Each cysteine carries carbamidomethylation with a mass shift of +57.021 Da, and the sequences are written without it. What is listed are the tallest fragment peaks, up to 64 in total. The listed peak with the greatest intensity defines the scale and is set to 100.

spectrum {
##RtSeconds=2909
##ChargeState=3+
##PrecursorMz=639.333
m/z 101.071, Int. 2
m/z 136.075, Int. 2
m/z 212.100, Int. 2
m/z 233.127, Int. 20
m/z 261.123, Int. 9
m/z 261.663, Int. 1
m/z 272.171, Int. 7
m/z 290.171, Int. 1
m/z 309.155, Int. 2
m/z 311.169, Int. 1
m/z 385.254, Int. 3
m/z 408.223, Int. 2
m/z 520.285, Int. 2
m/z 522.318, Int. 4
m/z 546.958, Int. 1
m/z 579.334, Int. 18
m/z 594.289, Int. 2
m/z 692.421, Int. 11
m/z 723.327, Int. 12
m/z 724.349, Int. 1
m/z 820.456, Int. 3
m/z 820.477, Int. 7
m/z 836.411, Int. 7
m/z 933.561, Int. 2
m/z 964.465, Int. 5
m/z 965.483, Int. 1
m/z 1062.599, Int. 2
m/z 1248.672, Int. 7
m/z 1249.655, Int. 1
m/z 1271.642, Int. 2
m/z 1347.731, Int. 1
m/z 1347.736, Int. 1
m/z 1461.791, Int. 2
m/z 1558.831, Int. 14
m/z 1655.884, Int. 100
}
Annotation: immonium Q 101.071, immonium Y 136.075, a2 233.127, b2 261.123, y4^2 261.663, y2 272.171, y5^2 290.171, int. PPN 309.155, int. PNV 311.169, y3 385.254, int. PPNV 408.223, y14^3 520.285, y4 522.318, y5 579.334, int. PPNVGE 594.289, y6 692.421, y7 820.477, y8 933.561, y9 1062.599, y11 1248.672, y12 1347.736, y13 1461.791, y14 1558.831, y15 1655.884
Candidate: PYPPNVGEEIQIGHIPR, almost certain, 99%
PTMs: none
Molecular formula: C87H134N24O25
Monoisotopic mass: 1914.9952 Da
Matched intensity: 86%
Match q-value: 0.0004
From protein: Fibronectin (FN1, A0A6D2WFV4)
Position in protein: 2166-2182
Organism: Pan troglodytes
Observed mass: 1914.977 Da

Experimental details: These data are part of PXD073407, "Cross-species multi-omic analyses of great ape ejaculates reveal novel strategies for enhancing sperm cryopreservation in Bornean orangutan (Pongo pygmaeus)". Species in the dataset: Pan troglodytes and Pongo pygmaeus. Sample details: material: seminal plasma. Proteins were proteolysed with trypsin. The instrument in this experiment was Orbitrap Fusion.